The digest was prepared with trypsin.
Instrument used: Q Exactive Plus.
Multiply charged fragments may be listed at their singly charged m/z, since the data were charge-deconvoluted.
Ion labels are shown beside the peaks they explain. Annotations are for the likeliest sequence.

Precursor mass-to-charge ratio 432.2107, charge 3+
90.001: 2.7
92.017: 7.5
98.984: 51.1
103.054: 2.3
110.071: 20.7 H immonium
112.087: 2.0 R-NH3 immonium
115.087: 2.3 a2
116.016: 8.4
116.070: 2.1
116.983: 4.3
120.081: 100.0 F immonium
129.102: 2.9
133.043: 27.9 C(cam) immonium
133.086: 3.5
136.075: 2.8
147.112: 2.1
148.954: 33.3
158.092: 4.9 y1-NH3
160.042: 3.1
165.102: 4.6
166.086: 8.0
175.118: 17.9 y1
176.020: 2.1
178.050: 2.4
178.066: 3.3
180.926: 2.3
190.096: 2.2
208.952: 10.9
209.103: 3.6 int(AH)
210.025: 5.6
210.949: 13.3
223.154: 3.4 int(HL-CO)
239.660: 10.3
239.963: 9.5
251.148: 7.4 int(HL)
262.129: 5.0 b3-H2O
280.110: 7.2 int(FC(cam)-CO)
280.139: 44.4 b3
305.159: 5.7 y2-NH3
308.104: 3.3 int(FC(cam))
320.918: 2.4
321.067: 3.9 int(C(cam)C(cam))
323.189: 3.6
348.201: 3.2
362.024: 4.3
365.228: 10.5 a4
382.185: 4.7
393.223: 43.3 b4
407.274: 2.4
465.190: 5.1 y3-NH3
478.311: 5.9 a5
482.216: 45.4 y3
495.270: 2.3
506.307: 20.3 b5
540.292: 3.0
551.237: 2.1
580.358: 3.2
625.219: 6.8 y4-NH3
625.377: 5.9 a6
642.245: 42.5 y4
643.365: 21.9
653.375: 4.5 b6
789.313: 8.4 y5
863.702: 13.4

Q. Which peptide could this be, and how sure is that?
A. AAHLIFC(cam)C(cam)FR, 0.99